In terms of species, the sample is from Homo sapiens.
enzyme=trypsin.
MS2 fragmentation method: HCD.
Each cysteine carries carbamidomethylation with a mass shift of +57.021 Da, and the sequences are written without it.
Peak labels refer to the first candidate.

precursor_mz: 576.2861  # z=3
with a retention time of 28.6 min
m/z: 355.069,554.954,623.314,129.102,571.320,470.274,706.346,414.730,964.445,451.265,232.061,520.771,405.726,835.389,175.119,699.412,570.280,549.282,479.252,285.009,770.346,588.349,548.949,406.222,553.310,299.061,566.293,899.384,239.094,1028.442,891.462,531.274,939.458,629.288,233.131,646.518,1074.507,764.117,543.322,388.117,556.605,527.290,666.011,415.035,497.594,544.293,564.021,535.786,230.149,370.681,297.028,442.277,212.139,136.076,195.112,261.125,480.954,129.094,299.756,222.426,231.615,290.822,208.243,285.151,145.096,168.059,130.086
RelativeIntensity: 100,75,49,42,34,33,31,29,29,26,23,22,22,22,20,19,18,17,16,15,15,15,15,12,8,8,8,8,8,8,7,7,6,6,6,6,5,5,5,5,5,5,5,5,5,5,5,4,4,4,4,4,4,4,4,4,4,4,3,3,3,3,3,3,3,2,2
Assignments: parent-CH4SO^3+ = 554.954, y5 = 623.314, b5 = 571.320, b4 = 470.274, y6-CH4SO = 706.346, b7^2+ = 414.730, y3 = 451.265, b7-H2O^2+ = 405.726, y7-CH4SO = 835.389, y1 = 175.119, b6 = 699.412, parent-H2O^3+ = 570.280, b8^2+ = 479.252, y6 = 770.346, b7-NH3^2+ = 406.222, b5-H2O = 553.310, y4 = 566.293, y7 = 899.384, y8 = 1028.442, y10^2+ = 629.288, a5 = 543.322, a4 = 442.277, imm Y = 136.076
ID: RAIETKEEM(ox)GDYIR
Reliability: near certain
Formula: C72H119N21O26S
Calculated mass: 1725.8356 Da
Precursor mass error: +0.5 ppm
Explained intensity: 52%
Source protein: Coiled-coil domain-containing protein 93 (CCDC93, Q567U6)
Organism: Homo sapiens
Observed mass: 1725.836 Da